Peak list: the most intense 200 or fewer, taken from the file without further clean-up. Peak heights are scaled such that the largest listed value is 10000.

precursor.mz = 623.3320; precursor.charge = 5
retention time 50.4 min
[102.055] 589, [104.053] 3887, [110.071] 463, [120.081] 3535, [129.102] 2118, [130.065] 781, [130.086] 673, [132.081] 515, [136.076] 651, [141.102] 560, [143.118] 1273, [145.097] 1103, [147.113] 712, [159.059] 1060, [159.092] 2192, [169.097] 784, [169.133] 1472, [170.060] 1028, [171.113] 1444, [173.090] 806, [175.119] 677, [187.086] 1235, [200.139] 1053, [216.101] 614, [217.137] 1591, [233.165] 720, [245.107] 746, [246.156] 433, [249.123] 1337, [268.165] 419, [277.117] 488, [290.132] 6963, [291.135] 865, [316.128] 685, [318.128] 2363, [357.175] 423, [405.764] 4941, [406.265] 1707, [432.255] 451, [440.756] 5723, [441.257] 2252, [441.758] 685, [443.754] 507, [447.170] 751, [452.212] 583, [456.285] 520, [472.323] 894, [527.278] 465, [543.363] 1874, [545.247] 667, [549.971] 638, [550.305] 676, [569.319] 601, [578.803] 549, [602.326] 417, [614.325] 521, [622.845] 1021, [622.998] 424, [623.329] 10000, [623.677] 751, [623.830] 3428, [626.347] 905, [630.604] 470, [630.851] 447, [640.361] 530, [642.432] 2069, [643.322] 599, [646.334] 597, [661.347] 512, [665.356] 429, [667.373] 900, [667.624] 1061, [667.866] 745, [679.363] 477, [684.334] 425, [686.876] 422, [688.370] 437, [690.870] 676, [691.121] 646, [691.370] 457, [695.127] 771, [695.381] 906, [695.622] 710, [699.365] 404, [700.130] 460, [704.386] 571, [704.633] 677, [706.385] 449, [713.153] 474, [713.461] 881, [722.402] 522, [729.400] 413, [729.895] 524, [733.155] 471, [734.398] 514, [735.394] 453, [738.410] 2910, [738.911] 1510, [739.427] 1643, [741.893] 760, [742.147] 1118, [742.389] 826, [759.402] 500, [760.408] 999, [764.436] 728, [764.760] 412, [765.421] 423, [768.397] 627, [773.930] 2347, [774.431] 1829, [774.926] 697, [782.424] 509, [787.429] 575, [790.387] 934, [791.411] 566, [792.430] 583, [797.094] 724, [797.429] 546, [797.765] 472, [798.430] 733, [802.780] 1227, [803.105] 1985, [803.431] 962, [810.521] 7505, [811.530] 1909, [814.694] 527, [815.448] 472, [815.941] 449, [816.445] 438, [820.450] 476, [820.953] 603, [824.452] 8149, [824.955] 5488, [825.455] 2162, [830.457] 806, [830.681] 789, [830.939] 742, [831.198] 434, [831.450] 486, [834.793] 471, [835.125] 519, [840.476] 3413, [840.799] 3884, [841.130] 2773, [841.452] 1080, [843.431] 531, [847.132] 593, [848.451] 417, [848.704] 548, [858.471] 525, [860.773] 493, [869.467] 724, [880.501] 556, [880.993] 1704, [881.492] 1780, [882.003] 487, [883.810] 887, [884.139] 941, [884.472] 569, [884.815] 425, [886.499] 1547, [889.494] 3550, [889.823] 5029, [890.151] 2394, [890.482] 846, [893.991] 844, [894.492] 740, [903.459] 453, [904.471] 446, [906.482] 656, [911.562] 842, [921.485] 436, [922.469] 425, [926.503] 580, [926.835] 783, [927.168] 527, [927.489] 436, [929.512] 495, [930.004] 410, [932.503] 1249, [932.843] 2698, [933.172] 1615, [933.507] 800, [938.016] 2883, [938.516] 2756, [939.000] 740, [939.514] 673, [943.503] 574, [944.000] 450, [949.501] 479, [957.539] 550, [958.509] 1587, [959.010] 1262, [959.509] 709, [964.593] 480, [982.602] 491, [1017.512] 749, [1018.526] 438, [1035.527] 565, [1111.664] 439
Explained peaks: 147.113 (y1), 880.501 (y7), 440.756 (y7++), 738.410 (y12++), 773.930 (y13++), 824.452 (y14++), 549.971 (y14+++), 880.993 (y15++), 938.016 (y16++), 764.436 (y19+++), 802.780 (y20+++), 840.476 (y21+++), 889.494 (y22+++), 932.503 (y23+++), 318.128 (b2), 447.170 (b3), 129.102 (y1-H2O), 130.086 (y1-NH3), 729.400 (y12-H2O++), 729.895 (y12-NH3++), 765.421 (y13-NH3++), 815.448 (y14-H2O++), 290.132 (a2), 623.329 (p^5), 268.165 (internal GLP), 102.055 (imm E), 104.053 (imm M), 120.081 (imm F), 136.076 (imm Y), 159.092 (imm W), 291.135 (a2 isotope), 441.257 (y7++ isotope), 441.758 (y7++ 2nd isotope), 550.305 (y14+++ isotope), 738.911 (y12++ isotope), 774.431 (y13++ isotope), 774.926 (y13++ 2nd isotope), 824.955 (y14++ isotope), 825.455 (y14++ 2nd isotope), 881.492 (y15++ isotope), 889.823 (y22+++ isotope), 890.151 (y22+++ 2nd isotope), 890.482 (y22+++ 3rd isotope), 932.843 (y23+++ isotope), 933.172 (y23+++ 2nd isotope), 933.507 (y23+++ 3rd isotope), 938.516 (y16++ isotope)
Putative peptide: MWEFLDRFINITAPNIRDFRGLPYK
Probability correct: 0.99
Modified residues: none | Molecular formula: C146H218N38O36S | Monoisotopic mass: 3111.6117 Da | Error: +3.8 ppm | Matched intensity: 45% | Bond coverage: 12 of 24 | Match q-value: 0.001 | Residues whose order the peaks leave open: M1-W2, R7-I9, P14-D18, F19-Y24
Likely co-fragmented peptide: VAVNEILFATPAVAAIIR [z=3] - 171.113 (b2), 175.119 (y1), 472.323 (y4), 543.363 (y5), 626.347 (b6), 642.432 (y6), 810.521 (y8), 886.499 (b8), 911.562 (y9), 957.539 (b9), 982.602 (y10)

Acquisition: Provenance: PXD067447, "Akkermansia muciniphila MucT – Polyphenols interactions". The sample analysed here came from Akkermansia muciniphila ATCC BAA-835. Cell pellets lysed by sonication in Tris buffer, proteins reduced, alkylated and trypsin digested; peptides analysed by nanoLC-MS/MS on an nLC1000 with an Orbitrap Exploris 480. Conditions of this sample: strain: MucT (ATCC BAA-835); material: cells; medium: basal medium; treatment: vehicle control; time: 12 h. The enzyme used for digestion was trypsin. Acquisition: HCD on Orbitrap Exploris 480.